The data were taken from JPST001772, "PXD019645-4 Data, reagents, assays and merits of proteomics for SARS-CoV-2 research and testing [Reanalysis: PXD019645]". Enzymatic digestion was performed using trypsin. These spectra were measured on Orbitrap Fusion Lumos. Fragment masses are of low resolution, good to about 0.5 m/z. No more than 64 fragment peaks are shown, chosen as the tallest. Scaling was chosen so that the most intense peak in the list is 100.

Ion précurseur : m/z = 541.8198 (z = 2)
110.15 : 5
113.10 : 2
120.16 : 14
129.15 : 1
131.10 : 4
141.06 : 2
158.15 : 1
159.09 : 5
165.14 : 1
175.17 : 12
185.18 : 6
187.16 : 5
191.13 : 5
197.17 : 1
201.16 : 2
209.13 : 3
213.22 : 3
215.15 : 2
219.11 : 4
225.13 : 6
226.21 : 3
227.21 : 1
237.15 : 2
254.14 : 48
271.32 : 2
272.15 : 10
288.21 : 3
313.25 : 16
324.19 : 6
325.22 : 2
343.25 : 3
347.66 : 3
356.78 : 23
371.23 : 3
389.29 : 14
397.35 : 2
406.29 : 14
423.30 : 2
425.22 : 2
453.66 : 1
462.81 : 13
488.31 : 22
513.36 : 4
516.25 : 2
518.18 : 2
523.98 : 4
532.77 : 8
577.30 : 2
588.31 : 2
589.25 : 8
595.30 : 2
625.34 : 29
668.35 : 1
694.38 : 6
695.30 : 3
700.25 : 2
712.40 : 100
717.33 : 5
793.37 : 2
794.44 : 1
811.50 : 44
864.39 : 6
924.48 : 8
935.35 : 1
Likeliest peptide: RDVLDLVPR
Assignment confidence: 30%
Alternative assignments: LASVFVYKR [15%]
Precursor neutral mass: 1081.625 Da
Marked peaks under the best match:
m/z 129.15: a1
m/z 175.17: y1
m/z 254.14: b2-H2O or y2-H2O
m/z 272.15: b2 or y2
m/z 343.25: a3
m/z 356.78: y6^2 or b6^2
m/z 406.29: y7^2 or b7^2
m/z 532.77: precursor-H2O^2
m/z 712.40: y6
m/z 811.50: y7